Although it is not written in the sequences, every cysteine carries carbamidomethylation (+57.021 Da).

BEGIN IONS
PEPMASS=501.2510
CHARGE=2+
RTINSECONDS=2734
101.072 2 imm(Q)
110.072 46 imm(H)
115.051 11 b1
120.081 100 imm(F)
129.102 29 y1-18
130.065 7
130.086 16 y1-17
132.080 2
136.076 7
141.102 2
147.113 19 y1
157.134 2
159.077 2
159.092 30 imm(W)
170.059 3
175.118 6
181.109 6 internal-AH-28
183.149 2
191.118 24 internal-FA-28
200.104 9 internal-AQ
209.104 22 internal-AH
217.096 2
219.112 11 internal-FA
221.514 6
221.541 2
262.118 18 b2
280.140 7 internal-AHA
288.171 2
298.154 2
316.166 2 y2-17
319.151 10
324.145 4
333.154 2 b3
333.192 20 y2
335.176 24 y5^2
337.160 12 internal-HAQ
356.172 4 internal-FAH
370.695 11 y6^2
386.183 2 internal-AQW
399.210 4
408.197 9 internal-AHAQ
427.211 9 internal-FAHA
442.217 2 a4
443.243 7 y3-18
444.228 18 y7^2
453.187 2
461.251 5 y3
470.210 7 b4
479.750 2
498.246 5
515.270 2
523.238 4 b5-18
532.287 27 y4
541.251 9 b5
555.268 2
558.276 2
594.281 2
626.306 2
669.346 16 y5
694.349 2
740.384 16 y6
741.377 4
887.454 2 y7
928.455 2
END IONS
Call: (carb)-AFAHAQWK [firm, 99%]
Chemical formula: C47H64N14O11
Mass error: -0.5 ppm
Backbone bonds with an ion: 7 of 7
Measured neutral mass: 1000.487 Da
Order taken from the database: none

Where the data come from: The analysed material came from Homo sapiens. Conditions of this sample: material: liver tissue; method: LC-MS/MS, Q Exactive HF. Proteolysis: trypsin. Fragmentation = HCD.